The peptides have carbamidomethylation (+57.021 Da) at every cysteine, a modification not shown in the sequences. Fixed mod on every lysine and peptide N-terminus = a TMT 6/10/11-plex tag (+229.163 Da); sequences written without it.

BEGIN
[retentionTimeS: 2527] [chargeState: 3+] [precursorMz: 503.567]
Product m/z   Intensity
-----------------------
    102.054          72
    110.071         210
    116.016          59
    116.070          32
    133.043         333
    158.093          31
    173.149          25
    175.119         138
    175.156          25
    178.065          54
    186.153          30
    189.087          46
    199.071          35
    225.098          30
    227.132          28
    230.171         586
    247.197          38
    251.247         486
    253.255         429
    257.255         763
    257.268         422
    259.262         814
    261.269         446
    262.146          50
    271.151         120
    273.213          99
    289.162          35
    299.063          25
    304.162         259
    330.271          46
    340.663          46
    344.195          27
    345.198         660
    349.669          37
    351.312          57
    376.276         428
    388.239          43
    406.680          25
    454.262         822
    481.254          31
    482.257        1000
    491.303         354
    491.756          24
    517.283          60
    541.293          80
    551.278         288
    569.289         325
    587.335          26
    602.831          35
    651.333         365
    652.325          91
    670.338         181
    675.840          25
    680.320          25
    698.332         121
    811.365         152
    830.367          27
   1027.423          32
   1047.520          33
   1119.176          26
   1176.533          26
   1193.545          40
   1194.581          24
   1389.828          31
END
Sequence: DHSECCDK
Posterior probability: 0.99
Could also be: none
Matched intensity: 54%
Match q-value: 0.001
Source protein: Uncharacterized protein (MGAL_10B022346, A0A8B6ETT5)
Protein positions: 1308-1315
Protein's organism: Mytilus galloprovincialis
Measured neutral mass: 1507.679 Da
Order taken from the database: none
Peak assignments: b2 (482.26) | a2 (454.26) | b1 (345.20) | whole tag (230.17) | y1 (376.28) | y3 (651.33) | y2 (491.30) | immonium C(cam) (133.04) | b3 (569.29) | b3-H2O (551.28) | immonium H (110.07) | a4 (670.34) | y4 (811.37) | b4 (698.33) | a3 (541.29) | immonium E (102.05) | b4-H2O++ (340.66) | b4++ (349.67) | internal HS (225.10) | b4-H2O (680.32)

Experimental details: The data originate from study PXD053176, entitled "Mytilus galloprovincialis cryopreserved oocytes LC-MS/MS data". The biological material was derived from Mytilus galloprovincialis. Digestion of the proteins employed trypsin. The instrument used was LTQ Orbitrap Elite.